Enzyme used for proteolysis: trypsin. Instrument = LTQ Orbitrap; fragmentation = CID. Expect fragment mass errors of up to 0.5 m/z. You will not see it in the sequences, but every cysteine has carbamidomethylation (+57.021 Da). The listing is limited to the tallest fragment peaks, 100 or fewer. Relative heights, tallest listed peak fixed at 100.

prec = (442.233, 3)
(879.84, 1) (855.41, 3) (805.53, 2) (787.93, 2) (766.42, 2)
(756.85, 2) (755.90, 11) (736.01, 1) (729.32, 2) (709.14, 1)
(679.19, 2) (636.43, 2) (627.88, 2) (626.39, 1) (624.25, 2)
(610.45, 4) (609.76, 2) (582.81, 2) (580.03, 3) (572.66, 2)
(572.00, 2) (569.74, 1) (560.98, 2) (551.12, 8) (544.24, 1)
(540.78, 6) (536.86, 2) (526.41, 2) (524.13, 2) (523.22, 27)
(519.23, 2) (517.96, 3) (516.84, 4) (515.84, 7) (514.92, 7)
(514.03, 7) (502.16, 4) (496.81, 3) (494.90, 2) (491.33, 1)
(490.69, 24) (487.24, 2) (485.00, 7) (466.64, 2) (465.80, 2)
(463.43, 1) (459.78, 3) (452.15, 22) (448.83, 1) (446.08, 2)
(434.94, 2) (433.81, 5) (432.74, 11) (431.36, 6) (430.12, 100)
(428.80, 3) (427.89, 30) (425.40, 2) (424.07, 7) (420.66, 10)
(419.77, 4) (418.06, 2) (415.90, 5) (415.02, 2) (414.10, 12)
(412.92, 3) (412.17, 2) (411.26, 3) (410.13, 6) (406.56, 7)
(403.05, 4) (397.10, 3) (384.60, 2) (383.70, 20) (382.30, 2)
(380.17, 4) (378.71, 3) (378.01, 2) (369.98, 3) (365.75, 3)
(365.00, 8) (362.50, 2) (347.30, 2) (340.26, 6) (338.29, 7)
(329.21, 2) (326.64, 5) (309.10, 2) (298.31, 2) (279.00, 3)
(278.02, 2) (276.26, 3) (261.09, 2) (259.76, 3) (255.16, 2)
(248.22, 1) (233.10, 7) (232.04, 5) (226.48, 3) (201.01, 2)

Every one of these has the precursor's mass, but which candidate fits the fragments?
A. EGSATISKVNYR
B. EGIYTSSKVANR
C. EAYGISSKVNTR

The answer is A, EGSATISKVNYR.

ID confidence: firm, 99%
Identified fragments: 383.70 (y6^2), 446.08 (b5), 452.15 (y3), 490.69 (y8^2)